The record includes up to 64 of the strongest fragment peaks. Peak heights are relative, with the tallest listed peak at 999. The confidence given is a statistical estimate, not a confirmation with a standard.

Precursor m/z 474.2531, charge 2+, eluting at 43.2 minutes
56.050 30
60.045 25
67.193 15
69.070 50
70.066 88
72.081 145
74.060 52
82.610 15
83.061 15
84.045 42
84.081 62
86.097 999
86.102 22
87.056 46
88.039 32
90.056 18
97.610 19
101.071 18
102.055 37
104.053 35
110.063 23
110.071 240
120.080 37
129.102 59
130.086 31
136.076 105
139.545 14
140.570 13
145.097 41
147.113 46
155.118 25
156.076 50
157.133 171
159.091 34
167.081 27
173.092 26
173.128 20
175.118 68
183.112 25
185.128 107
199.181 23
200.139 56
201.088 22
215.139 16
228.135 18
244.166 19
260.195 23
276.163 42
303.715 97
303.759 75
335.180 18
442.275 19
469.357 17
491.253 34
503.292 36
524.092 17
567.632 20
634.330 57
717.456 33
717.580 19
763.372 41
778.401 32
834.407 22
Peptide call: IAEMNLTR
Assignment confidence: 0.99
PTMs: none
Chemical formula: C39H70N12O13S
Theoretical neutral mass: 946.4906 Da
Share of listed intensity explained: 51%
Bond coverage: 6 of 7
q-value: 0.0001
Protein match: Uncharacterized protein (FTRO_0080540, A0A3F3HHP8)
Location: 3-10
Taxon: Fructobacillus tropaeoli
Order taken from the database: N5-L6
Fragment matches: 74.06 (imm(T)) | 84.05 (imm(E-18)) | 86.10 (imm(L/I)) | 87.06 (imm(N)) | 102.06 (imm(E)) | 104.05 (imm(M)) | 157.13 (a2) | 173.09 (internal AE-28) | 175.12 (y1) | 185.13 (b2) | 200.14 (internal NL-28) | 201.09 (internal AE) | 215.14 (internal LT) | 228.14 (internal NL) | 276.16 (y2) | 503.29 (y4) | 634.33 (y5) | 763.37 (y6) | 834.41 (y7)

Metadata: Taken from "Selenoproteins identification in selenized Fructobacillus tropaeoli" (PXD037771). This sample is of Fructobacillus tropaeoli origin. Recorded for this sample: strain: CRL 2034; material: cell-free extract; medium: MRSf; time: 24 h growth; extract: size-exclusion chromatography selenium peak fraction, trypsin digest. Digestion enzyme: trypsin. Mass spectrometer Q Exactive HF, fragmentation HCD.